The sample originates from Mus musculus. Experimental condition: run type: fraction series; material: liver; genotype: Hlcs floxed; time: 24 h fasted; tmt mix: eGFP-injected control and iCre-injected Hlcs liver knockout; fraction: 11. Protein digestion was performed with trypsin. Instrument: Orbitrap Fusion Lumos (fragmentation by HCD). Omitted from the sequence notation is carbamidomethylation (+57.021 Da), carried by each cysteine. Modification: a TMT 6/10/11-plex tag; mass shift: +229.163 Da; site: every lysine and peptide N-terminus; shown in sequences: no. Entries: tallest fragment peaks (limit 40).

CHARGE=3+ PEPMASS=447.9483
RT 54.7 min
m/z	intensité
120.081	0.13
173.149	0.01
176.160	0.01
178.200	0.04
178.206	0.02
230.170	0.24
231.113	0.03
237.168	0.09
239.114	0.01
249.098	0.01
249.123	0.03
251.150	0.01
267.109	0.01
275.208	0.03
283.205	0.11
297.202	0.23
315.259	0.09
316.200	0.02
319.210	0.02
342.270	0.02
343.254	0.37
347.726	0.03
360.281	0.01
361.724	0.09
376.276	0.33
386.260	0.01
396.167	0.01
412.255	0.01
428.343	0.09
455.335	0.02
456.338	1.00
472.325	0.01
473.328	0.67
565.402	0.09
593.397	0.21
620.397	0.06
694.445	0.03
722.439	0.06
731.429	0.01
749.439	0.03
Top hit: LLHEFPK (prob. 99%)
Modifications: only the fixed ones
Error: +0.6 ppm
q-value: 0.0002
Order not fixed by the main ion series: none
Annotation: 120.081 [immonium F], 230.170 [whole tag], 237.168 [y2²⁺], 239.114 [int HE-CO], 249.098 [int HE-H2O], 251.150 [int LH], 267.109 [int HE], 297.202 [b3²⁺], 315.259 [a1], 343.254 [b1], 361.724 [b4²⁺], 376.276 [y1], 428.343 [a2], 456.338 [b2], 473.328 [y2], 565.402 [a3], 593.397 [b3], 620.397 [y3], 694.445 [a4], 722.439 [b4], 731.429 [y4-H2O], 749.439 [y4]